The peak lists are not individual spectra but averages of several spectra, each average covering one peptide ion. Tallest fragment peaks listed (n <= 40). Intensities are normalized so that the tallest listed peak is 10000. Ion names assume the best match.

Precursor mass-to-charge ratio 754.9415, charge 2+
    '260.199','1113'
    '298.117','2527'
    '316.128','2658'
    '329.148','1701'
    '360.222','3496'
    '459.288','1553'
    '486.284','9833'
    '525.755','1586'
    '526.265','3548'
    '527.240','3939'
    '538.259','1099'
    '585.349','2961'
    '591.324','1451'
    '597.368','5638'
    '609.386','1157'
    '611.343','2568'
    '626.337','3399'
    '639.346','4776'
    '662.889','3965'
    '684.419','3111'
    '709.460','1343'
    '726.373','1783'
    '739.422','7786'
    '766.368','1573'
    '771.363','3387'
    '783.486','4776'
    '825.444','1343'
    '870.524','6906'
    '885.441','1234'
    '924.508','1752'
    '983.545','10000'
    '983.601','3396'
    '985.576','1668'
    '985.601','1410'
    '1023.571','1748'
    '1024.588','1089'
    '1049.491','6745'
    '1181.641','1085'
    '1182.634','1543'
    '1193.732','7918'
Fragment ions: y2 at 260.20, y4 at 486.28, y5 at 585.35, y6 at 684.42, y7 at 783.49, y8 at 870.52, y9 at 983.60, y11 at 1193.73, y11²⁺ at 597.37, y12²⁺ at 662.89, b3 at 316.13, b5 at 526.27, b6 at 639.35, b7 at 726.37, b8 at 825.44, b9 at 924.51, b10 at 1023.57, b3-H2O at 298.12, a6 at 611.34, int(PILSVV) at 609.39, b10 M+1 at 1024.59
Possible identities:
1. PSMPILSVVVPELK	99%
Modifications: none
Molecular formula: C70H121N15O19S
Matched intensity: 57%
Stretches of unproven order: P1-S2, P4-I5, P11-E12, L13-K14

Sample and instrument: Source organism: Zea mays. Note that fragmentation was by CID.